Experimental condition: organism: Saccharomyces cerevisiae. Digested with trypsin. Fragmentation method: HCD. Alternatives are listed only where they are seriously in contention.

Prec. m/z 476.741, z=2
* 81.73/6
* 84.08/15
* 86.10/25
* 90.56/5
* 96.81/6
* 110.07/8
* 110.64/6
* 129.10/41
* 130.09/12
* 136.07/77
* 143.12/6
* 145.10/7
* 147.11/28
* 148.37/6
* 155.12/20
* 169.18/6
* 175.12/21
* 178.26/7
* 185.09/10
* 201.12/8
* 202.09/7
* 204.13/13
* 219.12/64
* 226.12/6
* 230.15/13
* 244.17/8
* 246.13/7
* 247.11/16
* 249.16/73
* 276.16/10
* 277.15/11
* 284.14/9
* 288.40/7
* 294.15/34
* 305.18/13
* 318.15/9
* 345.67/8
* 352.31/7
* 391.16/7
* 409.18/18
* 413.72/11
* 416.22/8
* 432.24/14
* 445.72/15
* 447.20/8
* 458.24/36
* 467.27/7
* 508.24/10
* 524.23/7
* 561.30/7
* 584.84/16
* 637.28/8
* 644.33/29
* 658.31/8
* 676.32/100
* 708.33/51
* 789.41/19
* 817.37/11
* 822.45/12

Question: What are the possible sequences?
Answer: YIDQQTGK [99%]

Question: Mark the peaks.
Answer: 84.08 is K-NH3 immonium | 86.10 is L/I immonium | 129.10 is y1-H2O | 130.09 is y1-NH3 | 136.07 is Y immonium | 147.11 is y1 | 204.13 is y2 | 249.16 is a2 | 277.15 is b2 | 305.18 is y3 | 416.22 is y4-NH3 | 561.30 is y5 | 676.32 is y6 | 789.41 is y7

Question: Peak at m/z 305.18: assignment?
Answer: It is y3 at m/z 305.18: the last 3 residues (TGK), charge 1+.